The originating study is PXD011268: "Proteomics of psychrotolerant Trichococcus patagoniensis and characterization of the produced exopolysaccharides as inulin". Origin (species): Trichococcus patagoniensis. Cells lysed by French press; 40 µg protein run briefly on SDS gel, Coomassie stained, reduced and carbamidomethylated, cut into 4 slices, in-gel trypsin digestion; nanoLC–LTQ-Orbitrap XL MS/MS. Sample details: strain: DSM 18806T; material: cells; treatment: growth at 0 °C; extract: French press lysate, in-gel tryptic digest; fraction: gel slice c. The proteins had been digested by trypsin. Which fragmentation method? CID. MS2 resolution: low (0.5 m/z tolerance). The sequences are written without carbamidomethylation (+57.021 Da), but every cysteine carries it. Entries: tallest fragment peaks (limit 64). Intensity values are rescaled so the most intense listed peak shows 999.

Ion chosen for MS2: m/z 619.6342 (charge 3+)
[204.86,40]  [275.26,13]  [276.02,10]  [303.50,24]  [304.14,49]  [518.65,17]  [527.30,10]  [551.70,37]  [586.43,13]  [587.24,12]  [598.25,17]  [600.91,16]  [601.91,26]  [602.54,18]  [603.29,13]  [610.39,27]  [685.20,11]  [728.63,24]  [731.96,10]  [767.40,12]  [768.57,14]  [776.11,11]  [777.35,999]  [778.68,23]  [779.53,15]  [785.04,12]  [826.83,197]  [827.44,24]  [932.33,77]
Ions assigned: 728.63 -> y14^2+; 777.35 -> y15^2+; 826.83 -> y16^2+; 551.70 -> y16^3+; 204.86 -> b2; 304.14 -> b3
Putative peptide: GM[+15.9949]VPSGASTGEHEAIELR (0.90)
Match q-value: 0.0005
Protein match: Enolase (eno, A0A2T5IN80)
Species: Trichococcus patagoniensis
Measured neutral mass: 1855.881 Da